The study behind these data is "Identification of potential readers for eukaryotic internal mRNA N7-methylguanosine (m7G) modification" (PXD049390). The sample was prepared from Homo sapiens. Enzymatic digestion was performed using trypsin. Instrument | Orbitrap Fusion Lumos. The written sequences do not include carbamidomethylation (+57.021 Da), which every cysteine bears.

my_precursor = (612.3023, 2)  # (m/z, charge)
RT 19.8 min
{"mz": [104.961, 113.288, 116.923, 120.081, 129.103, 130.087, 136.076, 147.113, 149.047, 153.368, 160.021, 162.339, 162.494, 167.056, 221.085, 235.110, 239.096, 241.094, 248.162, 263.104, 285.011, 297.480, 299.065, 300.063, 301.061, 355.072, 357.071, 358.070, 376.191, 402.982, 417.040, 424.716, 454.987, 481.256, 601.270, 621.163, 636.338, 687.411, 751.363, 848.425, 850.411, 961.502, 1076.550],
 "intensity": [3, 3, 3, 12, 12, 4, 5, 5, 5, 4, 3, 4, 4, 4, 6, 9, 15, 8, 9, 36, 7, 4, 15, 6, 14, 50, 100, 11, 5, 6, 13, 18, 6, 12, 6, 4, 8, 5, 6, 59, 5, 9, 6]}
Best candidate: FDLPDMKETK
Match confidence: near certain, 99%
Chemical formula: C54H86N12O18S | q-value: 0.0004 | From protein: Interferon-induced, double-stranded RNA-activated protein kinase (EIF2AK2, P19525) | Observed mass: 1222.590 Da | Order not fixed by the main ion series: M6-E8
Labelled peaks:
120.081 → imm F
129.103 → y1-H2O
130.087 → y1-NH3
147.113 → y1
235.110 → a2
248.162 → y2
263.104 → b2
376.191 → b3
424.716 → y7++
481.256 → y8++
601.270 → internal PDMKE
636.338 → y5
751.363 → y6
848.425 → y7
961.502 → y8
1076.550 → y9